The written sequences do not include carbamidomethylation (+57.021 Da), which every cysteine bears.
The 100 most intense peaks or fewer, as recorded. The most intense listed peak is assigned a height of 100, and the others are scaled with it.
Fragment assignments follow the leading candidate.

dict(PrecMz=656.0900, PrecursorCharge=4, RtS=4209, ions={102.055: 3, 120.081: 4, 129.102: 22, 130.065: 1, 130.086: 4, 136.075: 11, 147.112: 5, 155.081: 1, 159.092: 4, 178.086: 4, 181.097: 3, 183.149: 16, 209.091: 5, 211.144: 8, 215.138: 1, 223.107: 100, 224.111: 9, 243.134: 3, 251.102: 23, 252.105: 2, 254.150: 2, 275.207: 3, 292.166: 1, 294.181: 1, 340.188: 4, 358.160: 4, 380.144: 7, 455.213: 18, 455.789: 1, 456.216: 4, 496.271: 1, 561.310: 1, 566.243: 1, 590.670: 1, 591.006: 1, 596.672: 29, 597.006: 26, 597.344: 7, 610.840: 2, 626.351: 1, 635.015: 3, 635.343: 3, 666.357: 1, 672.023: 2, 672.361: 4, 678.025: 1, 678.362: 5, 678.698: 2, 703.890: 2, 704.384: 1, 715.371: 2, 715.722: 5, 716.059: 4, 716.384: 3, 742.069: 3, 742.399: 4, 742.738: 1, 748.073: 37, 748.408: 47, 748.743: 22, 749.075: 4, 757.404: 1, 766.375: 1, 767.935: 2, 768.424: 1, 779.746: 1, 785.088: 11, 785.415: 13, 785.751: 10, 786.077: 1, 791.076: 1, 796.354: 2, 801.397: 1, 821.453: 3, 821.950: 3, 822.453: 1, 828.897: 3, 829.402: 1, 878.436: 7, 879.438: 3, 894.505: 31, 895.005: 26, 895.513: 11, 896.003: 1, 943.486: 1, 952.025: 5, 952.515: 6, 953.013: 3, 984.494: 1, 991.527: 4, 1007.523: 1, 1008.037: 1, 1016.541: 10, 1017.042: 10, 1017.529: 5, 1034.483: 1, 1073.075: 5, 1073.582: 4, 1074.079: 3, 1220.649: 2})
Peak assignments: y1 +K = 147.112 | y2 +K = 275.207 | y5 +NYY = 715.371 | y6 +Y = 878.436 | y7 +I = 991.527 | y7²⁺ = 496.271 | y9 +TK = 1220.649 | y9²⁺ = 610.840 | y11²⁺ +SV = 703.890 | y12²⁺ +K = 767.935 | y15²⁺ +PGV = 894.505 | y15³⁺ = 596.672 | y16²⁺ +D = 952.025 | y16³⁺ = 635.015 | y17²⁺ +E = 1016.541 | y17³⁺ = 678.025 | y18²⁺ +L = 1073.075 | y18³⁺ = 715.722 | y19³⁺ +P = 748.073 | y19⁴⁺ = 561.310 | b2 +SY = 251.102 | b3 +E = 380.144 | y1-H2O = 129.102 | y1-NH3 = 130.086 | y17-H2O²⁺ = 1007.523 | y17-NH3²⁺ = 1008.037 | a2 = 223.107 | int(PG) = 155.081 | int(PL-CO) = 183.149 | int(PL) = 211.144 | int(LE-CO) = 215.138 | int(LE) = 243.134 | int(PGV) = 254.150 | int(YK) = 292.166 | int(EPL) = 340.188 | int(LED) = 358.160 | int(PLED) = 455.213 | imm E = 102.055 | imm Y = 136.075 | a2+i = 224.111 | b2+i = 252.105 | int(PLED)+i = 456.216 | y15³⁺+i = 597.006 | y15³⁺+2i = 597.344 | y18³⁺+i = 716.059 | y19³⁺+i = 748.408 | y19³⁺+2i = 748.743 | y19³⁺+3i = 749.075 | y6+i = 879.438 | y15²⁺+i = 895.005 | y15²⁺+2i = 895.513 | y17²⁺+i = 1017.042 | y18²⁺+i = 1073.582 | y18²⁺+2i = 1074.079
Sequences that fit:
* SYEPLEDPGVKSVTKIYNYYKK: 0.99
Modifications: none
Molecular formula: C122H185N27O37
Calculated monoisotopic mass: 2620.3425 Da
Error: -4.4 ppm
From protein: Transaldolase (TALDO1, P37837)
Residues: 205-226
Species: Homo sapiens
Precursor neutral mass: 2620.331 Da
Order not fixed by the main ion series: S1-Y2, P8-V10, S12-V13, T14-K15, N18-Y20

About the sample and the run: Source organism: Homo sapiens. Sample details: clinical group: acute myeloid leukemia; method: Q Exactive LC-MS/MS. The proteins underwent trypsin digestion. Fragmentation: HCD.